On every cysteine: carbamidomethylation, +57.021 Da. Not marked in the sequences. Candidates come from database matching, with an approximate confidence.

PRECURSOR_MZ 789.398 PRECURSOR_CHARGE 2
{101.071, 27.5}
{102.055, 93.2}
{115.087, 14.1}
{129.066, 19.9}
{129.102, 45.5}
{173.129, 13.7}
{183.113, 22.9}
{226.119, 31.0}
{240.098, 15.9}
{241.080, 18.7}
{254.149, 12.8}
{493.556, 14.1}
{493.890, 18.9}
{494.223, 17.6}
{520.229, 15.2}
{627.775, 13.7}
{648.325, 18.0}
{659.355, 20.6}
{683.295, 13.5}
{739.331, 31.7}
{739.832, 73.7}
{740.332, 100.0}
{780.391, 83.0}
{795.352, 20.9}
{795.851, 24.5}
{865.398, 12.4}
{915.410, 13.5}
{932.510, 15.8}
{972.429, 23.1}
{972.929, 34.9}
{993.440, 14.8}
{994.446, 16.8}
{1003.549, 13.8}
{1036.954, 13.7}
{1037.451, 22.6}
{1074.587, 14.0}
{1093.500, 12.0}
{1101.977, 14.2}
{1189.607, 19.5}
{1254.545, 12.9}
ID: EMKDAAAEKASDIAK (90%)
Modified residues: none
Elemental formula: C65H112N18O25S
Monoisotopic mass: 1576.7767 Da
Explained intensity: 30%
Residues the ladder does not order: E1-M2, A7-K15
Labelled peaks:
102.06  a1
780.39  p-H2O²⁺
129.10  y1-H2O
659.36  y13²⁺
1189.61  y12
932.51  y9
1074.59  y11
1003.55  y10

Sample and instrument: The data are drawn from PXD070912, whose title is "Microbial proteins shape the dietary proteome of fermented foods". Conditions of this sample: material: tempeh; extract: SDS lysate, S-Trap tryptic peptides. Proteins were digested with trypsin. The peptide ions were fragmented by HCD; the mass spectrometer was Orbitrap Exploris 480.